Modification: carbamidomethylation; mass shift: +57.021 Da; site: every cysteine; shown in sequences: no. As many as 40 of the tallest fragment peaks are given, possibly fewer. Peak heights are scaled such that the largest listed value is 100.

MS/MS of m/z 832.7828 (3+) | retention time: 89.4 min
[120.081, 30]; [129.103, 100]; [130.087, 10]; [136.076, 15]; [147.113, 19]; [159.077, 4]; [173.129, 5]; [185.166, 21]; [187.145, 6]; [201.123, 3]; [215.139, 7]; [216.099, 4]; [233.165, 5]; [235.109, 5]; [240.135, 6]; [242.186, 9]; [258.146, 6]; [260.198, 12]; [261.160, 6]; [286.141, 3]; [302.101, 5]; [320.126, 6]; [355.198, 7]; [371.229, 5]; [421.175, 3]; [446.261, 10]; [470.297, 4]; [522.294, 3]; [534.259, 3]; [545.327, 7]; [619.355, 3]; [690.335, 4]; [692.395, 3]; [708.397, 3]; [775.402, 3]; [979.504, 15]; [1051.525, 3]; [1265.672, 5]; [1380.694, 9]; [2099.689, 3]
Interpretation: VLKEGDFITLDGTKGDVYVGELK
Match confidence: probable, 90%
PTMs: none
Elemental formula: C113H182N26O37
Mass error: +4.3 ppm
Explained intensity: 86%
Bonds covered: 9 of 22
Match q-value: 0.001
Peak identities: y1 +K 147.113 | y2 +L 260.198 | y4 +GE 446.261 | y5 +V 545.327 | y6 +Y 708.397 | y9 +GDV 979.504 | y12 +GTK 1265.672 | y13 +D 1380.694 | b4 470.297 | y1-18 129.103 | y1-17 130.087 | y2-18 242.186 | y3-18 371.229 | a2 185.166 | internal GT 159.077 | internal IT-28 187.145 | internal IT 215.139 | internal FI-28 233.165 | internal KE-18 240.135 | internal KE 258.146 | internal FI 261.160 | internal LDG 286.141 | internal EGD 302.101 | internal GDF 320.126 | F immonium 120.081 | Y immonium 136.076

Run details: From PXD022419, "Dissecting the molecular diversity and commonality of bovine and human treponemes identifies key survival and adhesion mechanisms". The sample: organism: Treponema sp. T19; material: cell pellet. Protease used: trypsin. Source instrument: Q Exactive.